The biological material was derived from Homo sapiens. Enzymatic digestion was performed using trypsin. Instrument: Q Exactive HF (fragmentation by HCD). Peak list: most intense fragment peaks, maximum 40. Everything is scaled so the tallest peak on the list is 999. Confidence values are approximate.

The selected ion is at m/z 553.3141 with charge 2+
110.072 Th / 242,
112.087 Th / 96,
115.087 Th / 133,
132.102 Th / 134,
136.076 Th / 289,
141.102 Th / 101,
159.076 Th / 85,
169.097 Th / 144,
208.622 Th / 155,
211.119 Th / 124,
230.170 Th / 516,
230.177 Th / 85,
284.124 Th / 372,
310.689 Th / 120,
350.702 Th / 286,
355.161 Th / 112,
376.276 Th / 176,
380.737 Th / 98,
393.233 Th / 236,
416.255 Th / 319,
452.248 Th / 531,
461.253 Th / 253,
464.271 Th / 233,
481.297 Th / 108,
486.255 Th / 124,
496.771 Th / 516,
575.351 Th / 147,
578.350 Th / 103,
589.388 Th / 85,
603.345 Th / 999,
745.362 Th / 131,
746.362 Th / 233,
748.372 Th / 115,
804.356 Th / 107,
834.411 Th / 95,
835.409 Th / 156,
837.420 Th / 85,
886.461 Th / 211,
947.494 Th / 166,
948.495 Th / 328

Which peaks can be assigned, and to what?
y1 +L 132.102
y5 486.255
b1 +(tmt)-Y 393.233
b2 +A 464.271
b6++ 452.248
b3-NH3 603.345
b4-NH3++ 350.702
b6-NH3 886.461
internal PAD 284.124
internal PADA 355.161
imm. R-NH3 112.087
imm. Y 136.076
intact tag 230.170

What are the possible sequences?
(tmt)-YARPADAL (confident)